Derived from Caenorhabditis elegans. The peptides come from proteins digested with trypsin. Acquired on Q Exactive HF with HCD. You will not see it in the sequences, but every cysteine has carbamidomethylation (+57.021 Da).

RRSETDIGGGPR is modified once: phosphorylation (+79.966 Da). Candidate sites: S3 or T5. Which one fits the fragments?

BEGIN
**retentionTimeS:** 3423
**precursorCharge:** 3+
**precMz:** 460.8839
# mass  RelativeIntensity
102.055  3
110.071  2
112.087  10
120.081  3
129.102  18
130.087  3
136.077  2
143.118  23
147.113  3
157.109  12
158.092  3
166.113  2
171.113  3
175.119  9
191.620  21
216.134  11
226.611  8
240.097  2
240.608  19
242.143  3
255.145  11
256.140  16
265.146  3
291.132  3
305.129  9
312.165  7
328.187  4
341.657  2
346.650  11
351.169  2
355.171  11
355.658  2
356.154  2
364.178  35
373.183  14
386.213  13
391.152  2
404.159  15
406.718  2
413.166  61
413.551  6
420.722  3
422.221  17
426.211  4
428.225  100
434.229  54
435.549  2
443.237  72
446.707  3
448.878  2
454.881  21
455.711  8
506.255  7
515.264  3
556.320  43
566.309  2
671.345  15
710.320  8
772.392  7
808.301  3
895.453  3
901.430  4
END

Result: site S3, RRS(+79.97)ETDIGGGPR. The observation of b3++ at 240.608, b4++ at 305.129 and y8 at 772.392 is consistent with S3 and inconsistent with T5.

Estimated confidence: confident
Identified fragments:
- immonium E, 102.055
- immonium R-NH3, 112.087
- int(IG-CO), 143.118
- b2++, 157.109
- y1-NH3, 158.092
- int(IG), 171.113
- y1, 175.119
- b3-H3PO4++, 191.620
- b3++, 240.608
- y2-NH3, 255.145
- b4-H3PO4++, 256.140
- b4++, 305.129
- y3-NH3, 312.165
- b5-H2O++, 346.650
- b5++, 355.658
- b6-H3PO4++, 364.178
- y4, 386.213
- b6-H2O++, 404.159
- b6++, 413.166
- b7-H3PO4++, 420.722
- y5-NH3, 426.211
- p-H3PO4+++, 428.225
- y5, 443.237
- p-H2O+++, 454.881
- b10-H3PO4++, 506.255
- y6, 556.320
- y7, 671.345
- y8, 772.392
- b6-NH3, 808.301
- y9, 901.430